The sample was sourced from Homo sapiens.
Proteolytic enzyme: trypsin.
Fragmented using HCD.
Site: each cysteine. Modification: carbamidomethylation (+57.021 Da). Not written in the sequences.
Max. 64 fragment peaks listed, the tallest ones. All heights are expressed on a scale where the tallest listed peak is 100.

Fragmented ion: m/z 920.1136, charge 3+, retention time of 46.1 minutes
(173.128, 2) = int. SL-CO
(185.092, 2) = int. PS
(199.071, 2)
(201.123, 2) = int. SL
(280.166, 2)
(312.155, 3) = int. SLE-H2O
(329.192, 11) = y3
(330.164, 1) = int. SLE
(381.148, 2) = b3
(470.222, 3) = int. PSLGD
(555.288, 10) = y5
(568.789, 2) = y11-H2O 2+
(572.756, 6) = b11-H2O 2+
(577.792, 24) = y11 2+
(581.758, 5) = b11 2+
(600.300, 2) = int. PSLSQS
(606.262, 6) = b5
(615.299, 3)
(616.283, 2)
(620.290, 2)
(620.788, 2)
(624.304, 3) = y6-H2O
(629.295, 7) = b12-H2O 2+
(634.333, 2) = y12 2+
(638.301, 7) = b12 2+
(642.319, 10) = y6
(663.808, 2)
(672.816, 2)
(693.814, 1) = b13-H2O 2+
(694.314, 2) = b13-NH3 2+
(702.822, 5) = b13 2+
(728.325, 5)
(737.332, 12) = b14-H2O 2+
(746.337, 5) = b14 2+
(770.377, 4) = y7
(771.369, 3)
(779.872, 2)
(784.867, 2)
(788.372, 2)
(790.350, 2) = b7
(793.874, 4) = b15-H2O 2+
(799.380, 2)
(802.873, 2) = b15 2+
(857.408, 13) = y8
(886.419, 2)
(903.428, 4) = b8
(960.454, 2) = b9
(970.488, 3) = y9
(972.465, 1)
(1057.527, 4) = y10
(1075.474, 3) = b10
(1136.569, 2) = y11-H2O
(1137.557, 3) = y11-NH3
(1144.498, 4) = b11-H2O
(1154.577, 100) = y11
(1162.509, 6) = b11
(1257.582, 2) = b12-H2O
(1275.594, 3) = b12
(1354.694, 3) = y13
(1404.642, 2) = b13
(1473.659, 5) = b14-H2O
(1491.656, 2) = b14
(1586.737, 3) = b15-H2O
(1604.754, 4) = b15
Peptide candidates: {"DQHPQPSLGDSLESIPSLSQSPEPGR": 0.99}
Formula: C116H184N34O44; Error: -0.6 ppm; Intensity explained: 91%; Bonds covered: 18 of 25; Protein's organism: Homo sapiens; Observed mass: 2757.319 Da